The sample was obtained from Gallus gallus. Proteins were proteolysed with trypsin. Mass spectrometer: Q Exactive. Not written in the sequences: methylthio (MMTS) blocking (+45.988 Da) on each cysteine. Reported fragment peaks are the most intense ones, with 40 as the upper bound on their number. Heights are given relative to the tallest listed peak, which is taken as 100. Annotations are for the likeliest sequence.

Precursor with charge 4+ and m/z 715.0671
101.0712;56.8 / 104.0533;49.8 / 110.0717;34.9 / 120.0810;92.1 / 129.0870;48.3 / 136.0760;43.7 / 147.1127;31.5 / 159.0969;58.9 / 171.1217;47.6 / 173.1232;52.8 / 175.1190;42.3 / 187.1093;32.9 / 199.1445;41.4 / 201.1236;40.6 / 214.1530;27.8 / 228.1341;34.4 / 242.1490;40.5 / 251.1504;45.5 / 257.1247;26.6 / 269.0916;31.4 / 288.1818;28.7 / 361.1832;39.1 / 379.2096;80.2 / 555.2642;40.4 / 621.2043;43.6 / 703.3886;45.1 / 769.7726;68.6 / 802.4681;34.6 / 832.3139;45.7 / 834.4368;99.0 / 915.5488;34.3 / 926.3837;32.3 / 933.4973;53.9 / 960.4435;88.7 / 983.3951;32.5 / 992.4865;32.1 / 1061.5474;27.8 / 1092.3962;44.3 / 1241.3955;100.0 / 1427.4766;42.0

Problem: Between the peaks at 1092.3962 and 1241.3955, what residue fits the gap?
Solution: Observed 148.9993, residue mass 148.9969, matched to cysteine (C) with methylthio (MMTS) blocking.

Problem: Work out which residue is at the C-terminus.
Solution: Arginine, symbol R.

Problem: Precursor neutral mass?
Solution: First m/z − 1.00728, then × 4: 2856.239 Da.

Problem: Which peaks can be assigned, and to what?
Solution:
- 175.12: y1
- 361.18: y3
- 555.26: y5
- 832.31: y7
- 1092.40: y9
- 1241.40: y10
- 621.20: y10++
- 251.15: b2
- 379.21: b3
- 703.39: b7
- 834.44: b8
- 933.50: b9
- 1061.55: b10
- 769.77: y13-NH3++
- 187.11: internal-SV
- 214.15: internal-QI-CO
- 228.13: internal-VQ
- 242.15: internal-QI
- 257.12: internal-QQ
- 101.07: Q immonium
- 104.05: M immonium
- 110.07: H immonium

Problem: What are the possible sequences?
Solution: IHQIGPGMVQQIQSVCMECQGHGER (near certain)

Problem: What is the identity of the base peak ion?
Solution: Peak m/z 1241.3955 -> y10: the last 10 residues (CMECQGHGER), charge 1+.

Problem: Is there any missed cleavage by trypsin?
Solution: None were missed.

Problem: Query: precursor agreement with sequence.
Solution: The mass error is -1.0 ppm, as the calculated m/z is 715.0678.

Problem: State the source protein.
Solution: DnaJ homolog subfamily A member 1 (DNAJA1, A0A1L1RZR2), residues 198 to 222; number of other genes with the same peptide: 1.